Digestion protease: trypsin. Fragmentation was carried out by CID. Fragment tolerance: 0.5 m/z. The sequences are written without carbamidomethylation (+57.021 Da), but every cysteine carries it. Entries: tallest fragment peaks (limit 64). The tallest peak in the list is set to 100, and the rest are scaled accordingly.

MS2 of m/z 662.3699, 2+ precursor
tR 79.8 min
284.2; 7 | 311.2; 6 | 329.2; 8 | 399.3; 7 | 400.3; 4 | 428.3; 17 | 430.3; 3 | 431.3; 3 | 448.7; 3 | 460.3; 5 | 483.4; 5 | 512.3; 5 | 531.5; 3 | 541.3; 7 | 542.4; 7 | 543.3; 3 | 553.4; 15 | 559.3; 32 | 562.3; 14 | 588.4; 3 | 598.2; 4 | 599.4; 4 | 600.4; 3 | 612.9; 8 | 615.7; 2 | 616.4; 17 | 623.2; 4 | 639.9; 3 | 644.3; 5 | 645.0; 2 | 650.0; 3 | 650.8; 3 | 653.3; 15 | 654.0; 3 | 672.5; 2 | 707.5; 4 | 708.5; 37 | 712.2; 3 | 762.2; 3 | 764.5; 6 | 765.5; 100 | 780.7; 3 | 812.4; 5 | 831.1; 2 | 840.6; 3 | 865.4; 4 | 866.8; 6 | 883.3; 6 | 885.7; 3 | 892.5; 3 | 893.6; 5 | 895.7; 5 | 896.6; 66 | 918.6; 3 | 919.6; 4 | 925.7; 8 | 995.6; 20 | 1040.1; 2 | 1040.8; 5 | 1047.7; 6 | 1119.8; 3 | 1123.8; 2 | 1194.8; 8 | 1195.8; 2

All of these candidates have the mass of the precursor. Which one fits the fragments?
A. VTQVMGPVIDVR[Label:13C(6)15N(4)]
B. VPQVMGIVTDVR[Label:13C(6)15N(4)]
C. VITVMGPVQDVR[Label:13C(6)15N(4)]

Answer A: VTQVMGPVIDVR[Label:13C(6)15N(4)]. The b and y ions that match come to 18 for A, 7 for B and 6 for C.

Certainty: 99%
Peak labels: y2 at 284.2 | b3-H2O at 311.2 | b3 at 329.2 | y3 at 399.3 | b4 at 428.3 | y4 at 512.3 | b5-H2O at 541.3 | y10-H2O^2 at 553.4 | b5 at 559.3 | y10^2 at 562.3 | a6 at 588.4 | y11^2 at 612.9 | b6 at 616.4 | parent-H2O^2 at 653.3 | y6 at 708.5 | y7 at 765.5 | b8 at 812.4 | y8 at 896.6 | b9 at 925.7 | y9 at 995.6 | y10 at 1123.8